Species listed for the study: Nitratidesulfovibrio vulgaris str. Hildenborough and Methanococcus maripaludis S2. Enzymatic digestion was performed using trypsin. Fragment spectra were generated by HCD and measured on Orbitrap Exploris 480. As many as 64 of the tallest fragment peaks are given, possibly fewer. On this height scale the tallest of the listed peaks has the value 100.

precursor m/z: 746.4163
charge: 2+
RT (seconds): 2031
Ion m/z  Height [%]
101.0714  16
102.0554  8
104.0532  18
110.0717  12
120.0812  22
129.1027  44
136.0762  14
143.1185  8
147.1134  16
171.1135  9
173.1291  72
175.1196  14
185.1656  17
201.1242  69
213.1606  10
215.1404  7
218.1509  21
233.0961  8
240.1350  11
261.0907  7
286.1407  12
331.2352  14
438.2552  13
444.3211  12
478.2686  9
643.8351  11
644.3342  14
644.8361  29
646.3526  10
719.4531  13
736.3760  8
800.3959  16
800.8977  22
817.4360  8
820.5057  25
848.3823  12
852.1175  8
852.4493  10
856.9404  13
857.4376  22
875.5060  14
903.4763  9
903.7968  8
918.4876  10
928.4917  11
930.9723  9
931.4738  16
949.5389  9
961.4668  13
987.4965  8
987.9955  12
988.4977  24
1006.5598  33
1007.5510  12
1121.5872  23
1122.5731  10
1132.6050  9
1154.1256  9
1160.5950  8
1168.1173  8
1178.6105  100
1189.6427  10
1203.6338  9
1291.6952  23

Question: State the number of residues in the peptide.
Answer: 14 residues in total.

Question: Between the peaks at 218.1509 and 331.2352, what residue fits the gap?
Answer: For a gap of 113.0843, the match is leucine or isoleucine (L/I), with residue mass 113.0841.

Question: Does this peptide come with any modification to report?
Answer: No reportable modification.

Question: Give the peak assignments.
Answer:
101.0714  immonium Q
102.0554  immonium E
120.0812  immonium F
129.1027  y_1-H2O
143.1185  internal IG-CO
147.1134  y_1
171.1135  internal IG
173.1291  a_2
201.1242  b_2
218.1509  y_2
286.1407  internal IGD
331.2352  y_3
444.3211  y_4
646.3526  y_12 2+
719.4531  y_6
949.5389  y_8
1006.5598  y_9
1121.5872  y_10
1160.5950  y_11-H2O
1178.6105  y_11
1291.6952  y_12

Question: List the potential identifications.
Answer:
1. SLIGDGETFQIIAK [very likely]

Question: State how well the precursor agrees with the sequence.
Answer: The error is +13.4 ppm relative to the theoretical m/z of 746.4063.